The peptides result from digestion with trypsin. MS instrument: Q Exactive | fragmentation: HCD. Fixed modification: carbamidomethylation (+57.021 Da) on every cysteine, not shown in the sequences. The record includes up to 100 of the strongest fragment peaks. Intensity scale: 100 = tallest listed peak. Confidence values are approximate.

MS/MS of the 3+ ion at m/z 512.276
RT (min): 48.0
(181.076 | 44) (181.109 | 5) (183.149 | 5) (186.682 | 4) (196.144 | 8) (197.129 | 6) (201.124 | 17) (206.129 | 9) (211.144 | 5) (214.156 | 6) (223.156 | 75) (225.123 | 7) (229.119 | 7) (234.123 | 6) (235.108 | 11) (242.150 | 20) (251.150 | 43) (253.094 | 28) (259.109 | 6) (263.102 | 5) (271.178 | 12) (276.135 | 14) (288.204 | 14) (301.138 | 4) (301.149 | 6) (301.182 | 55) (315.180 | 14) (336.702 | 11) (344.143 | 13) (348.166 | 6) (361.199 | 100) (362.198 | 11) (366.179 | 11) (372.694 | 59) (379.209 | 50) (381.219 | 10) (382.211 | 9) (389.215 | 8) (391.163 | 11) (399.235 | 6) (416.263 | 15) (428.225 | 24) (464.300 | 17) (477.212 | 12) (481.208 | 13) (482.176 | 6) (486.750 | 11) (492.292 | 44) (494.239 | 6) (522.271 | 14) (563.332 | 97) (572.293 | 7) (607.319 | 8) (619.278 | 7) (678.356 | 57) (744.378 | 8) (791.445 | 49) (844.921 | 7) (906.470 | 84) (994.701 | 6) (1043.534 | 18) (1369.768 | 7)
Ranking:
1) HIQLHDLDFQIR 99%
Monoisotopic mass: 1533.8052 Da; Share of listed intensity explained: 74%; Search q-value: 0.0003; Neutral mass: 1533.806 Da; Stretches of unproven order: H1-I2, I11-R12
Peak labels: internal DL-CO 201.124 | internal IQ-CO 214.156 | a2 223.156 | internal DL 229.119 | internal DF-CO 235.108 | internal IQ 242.150 | b2 251.150 | internal HD 253.094 | internal DF 263.102 | y2-NH3 271.178 | internal FQ 276.135 | y2 288.204 | b5 2+ 315.180 | b3-H2O 361.199 | internal LHD 366.179 | b6 2+ 372.694 | b3 379.209 | internal DFQ 391.163 | y3-NH3 399.235 | y3 416.263 | a4 464.300 | internal HDLD 481.208 | b8 2+ 486.750 | b4 492.292 | internal QLHD 494.239 | y8 2+ 522.271 | y4 563.332 | y5 678.356 | b6 744.378 | y6 791.445 | y7 906.470 | y8 1043.534